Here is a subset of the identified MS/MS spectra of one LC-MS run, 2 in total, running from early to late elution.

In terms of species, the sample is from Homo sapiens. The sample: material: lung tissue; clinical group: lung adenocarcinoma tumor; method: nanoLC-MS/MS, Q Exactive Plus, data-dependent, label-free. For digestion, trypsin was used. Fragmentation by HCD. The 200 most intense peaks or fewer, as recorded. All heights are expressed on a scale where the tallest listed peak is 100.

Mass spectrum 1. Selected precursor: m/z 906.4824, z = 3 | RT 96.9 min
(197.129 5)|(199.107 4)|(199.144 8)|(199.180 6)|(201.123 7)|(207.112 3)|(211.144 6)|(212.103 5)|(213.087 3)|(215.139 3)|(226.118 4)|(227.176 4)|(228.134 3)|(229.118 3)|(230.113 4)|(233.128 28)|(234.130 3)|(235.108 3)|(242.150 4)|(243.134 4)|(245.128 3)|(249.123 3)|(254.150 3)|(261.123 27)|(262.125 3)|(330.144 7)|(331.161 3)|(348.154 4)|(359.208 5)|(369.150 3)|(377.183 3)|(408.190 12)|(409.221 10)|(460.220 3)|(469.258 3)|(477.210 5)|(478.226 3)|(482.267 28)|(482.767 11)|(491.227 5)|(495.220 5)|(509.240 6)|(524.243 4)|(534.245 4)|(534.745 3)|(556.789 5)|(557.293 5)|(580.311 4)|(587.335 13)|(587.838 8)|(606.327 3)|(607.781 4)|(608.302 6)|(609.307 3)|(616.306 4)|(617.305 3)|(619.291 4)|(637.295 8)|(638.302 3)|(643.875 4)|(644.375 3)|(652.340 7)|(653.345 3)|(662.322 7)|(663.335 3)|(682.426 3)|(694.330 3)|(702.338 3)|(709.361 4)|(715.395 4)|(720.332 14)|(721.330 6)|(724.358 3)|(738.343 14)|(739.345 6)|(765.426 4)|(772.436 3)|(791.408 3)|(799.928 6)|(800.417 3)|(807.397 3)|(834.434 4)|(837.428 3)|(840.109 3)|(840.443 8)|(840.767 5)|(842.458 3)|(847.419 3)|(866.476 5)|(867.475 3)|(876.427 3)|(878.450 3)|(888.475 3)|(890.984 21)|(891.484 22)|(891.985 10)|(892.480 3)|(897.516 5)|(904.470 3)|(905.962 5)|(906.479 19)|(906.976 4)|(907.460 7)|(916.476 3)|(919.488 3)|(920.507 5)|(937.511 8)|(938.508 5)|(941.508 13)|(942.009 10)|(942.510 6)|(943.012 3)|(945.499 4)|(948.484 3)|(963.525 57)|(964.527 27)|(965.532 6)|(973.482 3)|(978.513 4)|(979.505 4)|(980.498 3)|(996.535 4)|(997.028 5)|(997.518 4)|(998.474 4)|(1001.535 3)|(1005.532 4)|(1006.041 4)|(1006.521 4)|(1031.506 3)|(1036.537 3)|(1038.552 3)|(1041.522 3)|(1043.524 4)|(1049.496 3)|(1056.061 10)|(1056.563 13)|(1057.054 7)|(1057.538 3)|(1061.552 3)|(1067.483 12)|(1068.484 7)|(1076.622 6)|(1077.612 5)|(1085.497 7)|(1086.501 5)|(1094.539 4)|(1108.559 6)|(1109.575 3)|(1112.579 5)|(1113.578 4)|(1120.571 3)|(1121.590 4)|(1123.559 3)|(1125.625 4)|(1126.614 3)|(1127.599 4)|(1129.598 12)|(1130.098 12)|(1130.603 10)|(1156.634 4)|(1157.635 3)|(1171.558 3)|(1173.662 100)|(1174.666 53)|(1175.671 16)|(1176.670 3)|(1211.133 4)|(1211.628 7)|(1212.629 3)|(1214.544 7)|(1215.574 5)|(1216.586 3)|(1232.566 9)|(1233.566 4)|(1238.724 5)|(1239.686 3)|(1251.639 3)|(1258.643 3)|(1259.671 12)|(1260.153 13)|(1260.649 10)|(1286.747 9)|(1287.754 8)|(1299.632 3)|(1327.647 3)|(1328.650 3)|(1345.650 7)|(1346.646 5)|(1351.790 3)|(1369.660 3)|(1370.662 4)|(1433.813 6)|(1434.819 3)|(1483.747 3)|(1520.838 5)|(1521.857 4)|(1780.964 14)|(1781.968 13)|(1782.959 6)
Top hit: VVPYFTQTPYSFLPLPTIKDAYR picked at isotope +1
Posterior probability: 0.90
Calculated monoisotopic mass: 2715.4312 Da | Intensity explained: 59% | Source protein: Basement membrane-specific heparan sulfate proteoglycan core protein (HSPG2, P98160)
Ion assignments:
| m/z | ion |
|---|---|
| 197.129 | internal VP |
| 199.107 | internal TP |
| 199.144 | b2 |
| 207.112 | internal SF-28 |
| 211.144 | internal LP |
| 212.103 | internal TQ-18 |
| 215.139 | internal TI |
| 230.113 | internal TQ |
| 233.128 | internal PY-28 |
| 234.130 | internal PY-28 M+1 |
| 235.108 | internal SF |
| 249.123 | internal FT |
| 261.123 | internal PY |
| 262.125 | internal PY M+1 |
| 330.144 | internal PYS-18 |
| 331.161 | internal TQT |
| 348.154 | internal PYS |
| 377.183 | internal FTQ |
| 408.190 | internal PYF |
| 409.221 | y3 |
| 478.226 | internal FTQT |
| 482.267 | y8^2 |
| 482.767 | y8^2 M+1 |
| 495.220 | internal PYSF |
| 509.240 | internal PYFT |
| 524.243 | y4 |
| 587.335 | y10^2 |
| 587.838 | y10^2 M+1 |
| 606.327 | b5 |
| 637.295 | internal PYFTQ |
| 638.302 | internal PYFTQ M+1 |
| 643.875 | y11^2 |
| 644.375 | y11^2 M+1 |
| 652.340 | y5 |
| 653.345 | y5 M+1 |
| 738.343 | internal PYFTQT |
| 739.345 | internal PYFTQT M+1 |
| 765.426 | y6 |
| 840.109 | y21^3 |
| 840.443 | y21^3 M+1 |
| 842.458 | y14^2 |
| 866.476 | y7 |
| 867.475 | y7 M+1 |
| 890.984 | y15^2 |
| 891.484 | y15^2 M+1 |
| 891.985 | y15^2 M+2 |
| 892.480 | y15^2 M+3 |
| 941.508 | y16^2 |
| 942.009 | y16^2 M+1 |
| 942.510 | y16^2 M+2 |
| 943.012 | y16^2 M+3 |
| 963.525 | y8 |
| 964.527 | y8 M+1 |
| 965.532 | y8 M+2 |
| 996.535 | y17-18^2 |
| 997.028 | y17-17^2 |
| 1005.532 | y17^2 |
| 1006.041 | y17^2 M+1 |
| 1056.061 | y18^2 |
| 1056.563 | y18^2 M+1 |
| 1129.598 | y19^2 |
| 1130.098 | y19^2 M+1 |
| 1130.603 | y19^2 M+2 |
| 1156.634 | y10-17 |
| 1157.635 | y10-17 M+1 |
| 1173.662 | y10 |
| 1174.666 | y10 M+1 |
| 1175.671 | y10 M+2 |
| 1176.670 | y10 M+3 |
| 1211.133 | y20^2 |
| 1211.628 | y20^2 M+1 |
| 1286.747 | y11 |
| 1287.754 | y11 M+1 |
| 1433.813 | y12 |
| 1434.819 | y12 M+1 |
| 1520.838 | y13 |
| 1780.964 | y15 |
| 1781.968 | y15 M+1 |
| 1782.959 | y15 M+2 |

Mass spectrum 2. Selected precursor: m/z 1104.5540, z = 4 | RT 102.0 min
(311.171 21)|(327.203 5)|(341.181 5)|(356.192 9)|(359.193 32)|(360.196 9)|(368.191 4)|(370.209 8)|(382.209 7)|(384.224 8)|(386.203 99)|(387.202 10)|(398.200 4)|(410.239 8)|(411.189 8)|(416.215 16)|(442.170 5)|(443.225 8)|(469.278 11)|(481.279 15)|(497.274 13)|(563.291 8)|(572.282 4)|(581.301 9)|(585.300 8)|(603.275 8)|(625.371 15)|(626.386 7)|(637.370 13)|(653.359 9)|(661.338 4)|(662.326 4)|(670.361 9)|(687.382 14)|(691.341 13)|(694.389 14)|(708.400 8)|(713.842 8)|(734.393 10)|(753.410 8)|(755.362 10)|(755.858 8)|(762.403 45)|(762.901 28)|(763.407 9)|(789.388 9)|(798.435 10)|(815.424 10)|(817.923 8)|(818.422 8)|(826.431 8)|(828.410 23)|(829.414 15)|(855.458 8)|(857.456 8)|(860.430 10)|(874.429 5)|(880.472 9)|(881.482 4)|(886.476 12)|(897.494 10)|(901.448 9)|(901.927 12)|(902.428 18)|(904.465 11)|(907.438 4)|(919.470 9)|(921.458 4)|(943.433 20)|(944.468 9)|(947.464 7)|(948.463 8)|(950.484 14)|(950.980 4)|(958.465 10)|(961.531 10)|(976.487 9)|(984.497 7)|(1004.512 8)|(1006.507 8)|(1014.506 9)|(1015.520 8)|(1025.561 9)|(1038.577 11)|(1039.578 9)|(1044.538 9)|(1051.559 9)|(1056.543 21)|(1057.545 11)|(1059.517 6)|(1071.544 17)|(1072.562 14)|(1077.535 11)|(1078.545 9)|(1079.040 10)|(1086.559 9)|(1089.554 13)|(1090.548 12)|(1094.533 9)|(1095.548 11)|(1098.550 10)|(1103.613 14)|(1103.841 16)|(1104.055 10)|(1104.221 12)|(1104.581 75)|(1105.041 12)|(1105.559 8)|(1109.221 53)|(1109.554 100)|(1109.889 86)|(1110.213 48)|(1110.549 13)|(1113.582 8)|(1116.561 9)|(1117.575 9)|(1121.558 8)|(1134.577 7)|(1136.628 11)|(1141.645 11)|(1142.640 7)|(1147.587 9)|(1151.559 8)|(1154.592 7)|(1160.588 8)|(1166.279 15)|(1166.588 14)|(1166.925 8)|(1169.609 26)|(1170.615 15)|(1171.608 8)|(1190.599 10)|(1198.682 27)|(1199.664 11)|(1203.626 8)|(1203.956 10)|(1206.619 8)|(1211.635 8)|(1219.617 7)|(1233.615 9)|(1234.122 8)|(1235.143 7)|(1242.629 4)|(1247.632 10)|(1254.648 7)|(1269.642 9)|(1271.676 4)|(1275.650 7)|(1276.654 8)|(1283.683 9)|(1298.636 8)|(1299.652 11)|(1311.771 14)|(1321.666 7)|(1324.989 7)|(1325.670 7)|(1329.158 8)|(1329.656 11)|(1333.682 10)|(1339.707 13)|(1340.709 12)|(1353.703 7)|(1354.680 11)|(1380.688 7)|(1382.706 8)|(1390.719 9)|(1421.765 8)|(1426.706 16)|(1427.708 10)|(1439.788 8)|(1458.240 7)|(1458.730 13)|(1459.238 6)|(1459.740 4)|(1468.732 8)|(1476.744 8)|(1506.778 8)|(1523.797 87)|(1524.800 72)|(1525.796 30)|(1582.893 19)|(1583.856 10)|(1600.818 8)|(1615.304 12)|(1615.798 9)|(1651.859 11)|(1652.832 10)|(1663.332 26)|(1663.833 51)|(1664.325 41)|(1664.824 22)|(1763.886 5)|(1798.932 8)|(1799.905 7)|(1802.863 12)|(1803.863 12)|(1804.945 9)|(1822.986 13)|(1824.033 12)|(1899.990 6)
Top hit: GGQLSFTDLGLPPTDHLQASFGFQTFQPSGILLDHQTWTR picked at isotope +1
Posterior probability: 0.90
Calculated monoisotopic mass: 4413.1818 Da | Intensity explained: 46% | Source protein: Laminin subunit alpha-3 (LAMA3, Q16787)
Ion assignments:
| m/z | ion |
|---|---|
| 356.192 | b4 |
| 386.203 | internal GQLS |
| 411.189 | internal PPTD |
| 443.225 | b5 |
| 563.291 | y4 |
| 572.282 | b6-18 |
| 585.300 | y9^2 |
| 670.361 | y11^2 |
| 691.341 | b7 |
| 753.410 | y13-18^2 |
| 762.403 | y13^2 |
| 762.901 | y13^2 M+1 |
| 763.407 | y13^2 M+2 |
| 817.923 | y14-17^2 |
| 818.422 | y14-17^2 M+1 |
| 826.431 | y14^2 |
| 828.410 | y6 |
| 829.414 | y6 M+1 |
| 901.448 | b9-18 |
| 902.428 | b9-17 |
| 943.433 | y7 |
| 950.484 | y16^2 |
| 950.980 | y16^2 M+1 |
| 958.465 | b10-18 |
| 976.487 | b10 |
| 1014.506 | y17^2 |
| 1071.544 | b11-18 |
| 1089.554 | b11 |
| 1090.548 | b11 M+1 |
| 1109.221 | y29^3 |
| 1109.554 | y29^3 M+1 |
| 1109.889 | y29^3 M+2 |
| 1116.561 | y19^2 |
| 1169.609 | y9 |
| 1170.615 | y9 M+1 |
| 1171.608 | y9 M+2 |
| 1203.626 | y32^3 |
| 1203.956 | y32^3 M+1 |
| 1233.615 | y21^2 |
| 1234.122 | y21^2 M+1 |
| 1275.650 | y34^3 |
| 1283.683 | b13 |
| 1299.652 | b25-18^2 |
| 1339.707 | y11 |
| 1340.709 | y11 M+1 |
| 1380.688 | y24-18^2 |
| 1458.240 | y25^2 |
| 1458.730 | y25^2 M+1 |
| 1459.238 | y25^2 M+2 |
| 1459.740 | y25^2 M+3 |
| 1506.778 | y13-17 |
| 1523.797 | y13 |
| 1524.800 | y13 M+1 |
| 1525.796 | y13 M+2 |
| 1651.859 | y14 |
| 1663.332 | y29^2 |
| 1663.833 | y29^2 M+1 |
| 1664.325 | y29^2 M+2 |
| 1664.824 | y29^2 M+3 |
| 1798.932 | y15 |
| 1804.945 | y32^2 |
| 1899.990 | y16 |